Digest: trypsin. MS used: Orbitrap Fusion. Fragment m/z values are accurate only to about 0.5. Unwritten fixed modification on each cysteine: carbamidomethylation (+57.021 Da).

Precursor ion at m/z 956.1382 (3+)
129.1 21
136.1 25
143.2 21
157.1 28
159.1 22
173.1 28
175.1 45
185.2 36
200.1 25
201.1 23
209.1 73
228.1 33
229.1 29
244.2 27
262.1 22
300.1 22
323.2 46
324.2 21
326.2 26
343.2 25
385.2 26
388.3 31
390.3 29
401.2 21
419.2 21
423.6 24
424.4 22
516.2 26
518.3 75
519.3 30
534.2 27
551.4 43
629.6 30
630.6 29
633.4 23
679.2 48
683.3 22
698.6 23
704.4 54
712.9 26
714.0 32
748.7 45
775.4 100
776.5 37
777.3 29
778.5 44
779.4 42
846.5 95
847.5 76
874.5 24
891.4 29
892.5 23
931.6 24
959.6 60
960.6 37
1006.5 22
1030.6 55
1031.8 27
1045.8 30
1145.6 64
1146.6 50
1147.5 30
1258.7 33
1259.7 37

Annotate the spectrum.
175.1 is y(1) +R, 262.1 is y(2) +S, 390.3 is y(3) +Q, 518.3 is y(4) +K, 633.4 is y(5) +D, 704.4 is y(6) +A, 775.4 is y(7) +A, 388.3 is y(7) 2+, 846.5 is y(8) +A, 959.6 is y(9) +L, 1030.6 is y(10) +A, 1145.6 is y(11) +D, 1258.7 is y(12) +L, 209.1 is b(2) +AH, 323.2 is b(3) +N, 551.4 is b(5) +LD, 679.2 is b(6) +Q, 778.5 is b(7) +V, 891.4 is b(8) +L, 1006.5 is b(9) +D, 748.7 is b(14) 2+, 157.1 is y(1)-H2O, 244.2 is y(2)-H2O, 419.2 is b(4)-NH3, 534.2 is b(5)-NH3, 874.5 is b(8)-NH3, 712.9 is b(13) 2+ or y(14)-H2O 2+, 519.3 is y(4) isotope, 776.5 is y(7) isotope, 960.6 is y(9) isotope, 1031.8 is y(10) isotope, 1146.6 is y(11) isotope

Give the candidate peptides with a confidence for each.
AHNLDQVLDGDMDALLDALAAADKQSR
How sure: secure
Runners-up: none found

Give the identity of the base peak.
m/z: 775.4 | Ion: y(7) | Description: the last 7 residues (AADKQSR), charge 1+

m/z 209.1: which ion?
m/z: 209.1 | Ion: b(2) | Description: the first 2 residues (AH), charge 1+

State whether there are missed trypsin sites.
The peptide has 1, after K24.